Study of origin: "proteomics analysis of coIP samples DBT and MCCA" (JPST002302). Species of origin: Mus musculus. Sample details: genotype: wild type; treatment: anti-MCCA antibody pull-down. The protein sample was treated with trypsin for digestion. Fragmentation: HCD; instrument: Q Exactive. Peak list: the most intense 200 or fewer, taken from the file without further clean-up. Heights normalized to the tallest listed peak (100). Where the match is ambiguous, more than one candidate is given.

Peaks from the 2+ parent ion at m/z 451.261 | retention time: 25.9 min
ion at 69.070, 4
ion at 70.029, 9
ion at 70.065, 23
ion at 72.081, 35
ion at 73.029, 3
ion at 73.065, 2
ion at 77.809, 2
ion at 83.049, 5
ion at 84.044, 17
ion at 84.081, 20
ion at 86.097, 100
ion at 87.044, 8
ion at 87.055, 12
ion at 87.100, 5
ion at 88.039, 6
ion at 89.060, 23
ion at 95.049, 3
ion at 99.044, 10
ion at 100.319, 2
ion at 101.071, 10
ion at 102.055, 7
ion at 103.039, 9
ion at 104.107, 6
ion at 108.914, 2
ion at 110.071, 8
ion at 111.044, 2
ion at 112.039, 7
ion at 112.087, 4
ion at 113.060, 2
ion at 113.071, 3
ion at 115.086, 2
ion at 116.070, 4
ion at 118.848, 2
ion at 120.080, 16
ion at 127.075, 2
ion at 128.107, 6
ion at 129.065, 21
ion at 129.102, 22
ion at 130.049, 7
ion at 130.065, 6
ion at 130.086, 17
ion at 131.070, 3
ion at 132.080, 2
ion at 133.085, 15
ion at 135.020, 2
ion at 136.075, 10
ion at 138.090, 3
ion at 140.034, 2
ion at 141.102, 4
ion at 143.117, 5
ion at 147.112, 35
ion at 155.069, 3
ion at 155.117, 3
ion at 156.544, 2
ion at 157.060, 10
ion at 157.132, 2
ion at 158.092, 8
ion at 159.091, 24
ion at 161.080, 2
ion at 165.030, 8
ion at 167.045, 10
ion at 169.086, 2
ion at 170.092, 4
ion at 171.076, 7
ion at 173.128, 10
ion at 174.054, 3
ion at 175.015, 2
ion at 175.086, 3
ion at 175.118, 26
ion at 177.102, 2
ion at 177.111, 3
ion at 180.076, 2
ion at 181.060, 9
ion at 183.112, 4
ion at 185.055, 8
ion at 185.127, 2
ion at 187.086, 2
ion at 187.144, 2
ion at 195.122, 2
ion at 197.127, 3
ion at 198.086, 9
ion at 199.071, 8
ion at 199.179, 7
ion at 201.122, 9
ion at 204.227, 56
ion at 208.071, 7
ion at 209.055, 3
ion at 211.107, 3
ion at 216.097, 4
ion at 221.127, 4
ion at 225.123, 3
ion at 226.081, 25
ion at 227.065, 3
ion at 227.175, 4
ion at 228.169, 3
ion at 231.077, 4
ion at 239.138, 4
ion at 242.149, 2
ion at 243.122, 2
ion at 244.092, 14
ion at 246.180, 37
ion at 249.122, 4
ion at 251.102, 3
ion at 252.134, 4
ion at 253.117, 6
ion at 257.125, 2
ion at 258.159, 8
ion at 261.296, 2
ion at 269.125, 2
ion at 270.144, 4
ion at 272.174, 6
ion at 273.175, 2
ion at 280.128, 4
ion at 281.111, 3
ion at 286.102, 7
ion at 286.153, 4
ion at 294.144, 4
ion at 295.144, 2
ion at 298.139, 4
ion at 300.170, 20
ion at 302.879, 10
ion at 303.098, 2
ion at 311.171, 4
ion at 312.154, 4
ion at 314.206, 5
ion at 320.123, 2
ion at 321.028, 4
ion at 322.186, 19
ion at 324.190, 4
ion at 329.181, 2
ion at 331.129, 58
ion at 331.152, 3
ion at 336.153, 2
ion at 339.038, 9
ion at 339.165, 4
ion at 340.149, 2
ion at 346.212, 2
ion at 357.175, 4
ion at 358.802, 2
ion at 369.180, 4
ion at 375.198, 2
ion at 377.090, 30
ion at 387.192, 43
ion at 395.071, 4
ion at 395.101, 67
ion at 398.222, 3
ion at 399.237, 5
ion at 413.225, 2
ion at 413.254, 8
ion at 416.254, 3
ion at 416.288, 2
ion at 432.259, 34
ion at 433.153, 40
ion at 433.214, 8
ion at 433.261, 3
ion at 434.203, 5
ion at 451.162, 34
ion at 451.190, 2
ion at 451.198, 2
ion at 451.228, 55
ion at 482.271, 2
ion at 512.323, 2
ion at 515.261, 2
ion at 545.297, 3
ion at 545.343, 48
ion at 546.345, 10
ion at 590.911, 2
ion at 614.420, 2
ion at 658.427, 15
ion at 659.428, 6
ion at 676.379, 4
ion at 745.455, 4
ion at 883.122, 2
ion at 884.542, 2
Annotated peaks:
  147.112 y1 +K
  246.180 y2 +V
  432.259 y3 +W
  545.343 y4 +L
  658.427 y5 +L
  745.455 y6 +S
  157.060 b1 +[Acetyl]-N
  244.092 b2 +S
  357.175 b3 +L
  129.102 y1-H2O
  130.086 y1-NH3
  228.169 y2-H2O
  226.081 b2-H2O
  227.065 b2-NH3
  339.165 b3-H2O
  340.149 b3-NH3
  129.065 a1
  216.097 a2
  329.181 a3
  314.206 int. SLL
  399.237 int. LWV
  413.254 int. LLW
  512.323 int. LLWV
  72.081 V immonium
  84.081 K-NH3 immonium
  86.097 L/I immonium
  87.055 N immonium
  159.091 W immonium
  87.100 L/I immonium M+1
  433.261 y3 M+1
  546.345 y4 M+1
  659.428 y5 M+1
Shortlist:
1. [Acetyl]-NSLLWVK, probability 0.45
2. [Acetyl]-NSILWVK, probability 0.45
Mass alone cannot separate the I and L versions.
Precursor neutral mass: 900.507 Da